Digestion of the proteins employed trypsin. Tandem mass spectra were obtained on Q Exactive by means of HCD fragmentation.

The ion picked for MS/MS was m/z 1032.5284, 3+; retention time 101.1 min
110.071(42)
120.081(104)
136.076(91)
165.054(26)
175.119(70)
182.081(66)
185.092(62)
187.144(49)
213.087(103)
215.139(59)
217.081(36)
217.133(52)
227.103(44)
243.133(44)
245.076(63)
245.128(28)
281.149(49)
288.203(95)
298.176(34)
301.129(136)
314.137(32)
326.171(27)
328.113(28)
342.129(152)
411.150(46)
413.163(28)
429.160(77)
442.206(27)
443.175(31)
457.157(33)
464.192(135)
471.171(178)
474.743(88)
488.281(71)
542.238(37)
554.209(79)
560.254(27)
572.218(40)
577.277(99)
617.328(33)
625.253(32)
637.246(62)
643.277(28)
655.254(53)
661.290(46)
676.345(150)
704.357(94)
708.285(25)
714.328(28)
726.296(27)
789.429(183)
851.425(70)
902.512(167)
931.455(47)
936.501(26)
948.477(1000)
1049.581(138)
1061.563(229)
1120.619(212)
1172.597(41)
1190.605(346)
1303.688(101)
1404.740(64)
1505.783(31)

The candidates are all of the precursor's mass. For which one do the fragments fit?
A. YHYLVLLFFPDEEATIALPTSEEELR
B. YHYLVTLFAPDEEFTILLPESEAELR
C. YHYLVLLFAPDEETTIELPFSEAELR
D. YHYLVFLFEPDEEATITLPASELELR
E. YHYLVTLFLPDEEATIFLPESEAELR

Selected: C, YHYLVLLFAPDEETTIELPFSEAELR. Tally of matched b and y ions: 9 for A, 9 for B, 21 for C, 7 for D and 12 for E.

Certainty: secure
Fragment ions:
* 110.071 = Imm-H
* 120.081 = Imm-F
* 136.076 = Imm-Y
* 175.119 = y1
* 185.092 = int. PD-28
* 187.144 = int. TI-28
* 213.087 = int. PD
* 215.139 = int. TI
* 217.081 = int. SE
* 217.133 = int. PF-28
* 243.133 = int. IE
* 245.076 = int. DE
* 245.128 = int. PF
* 288.203 = y2
* 301.129 = b2
* 342.129 = int. PDE
* 413.163 = int. APDE
* 464.192 = b3
* 471.171 = int. PDEE
* 474.743 = y8^2+
* 488.281 = y4
* 572.218 = int. PDEET
* 577.277 = b4
* 617.328 = y5
* 676.345 = b5
* 704.357 = y6
* 789.429 = b6
* 851.425 = y7
* 902.512 = b7
* 931.455 = y8-17
* 948.477 = y8
* 1049.581 = b8
* 1061.563 = y9
* 1120.619 = b9
* 1172.597 = y10-18
* 1190.605 = y10
* 1303.688 = y11
* 1404.740 = y12
* 1505.783 = y13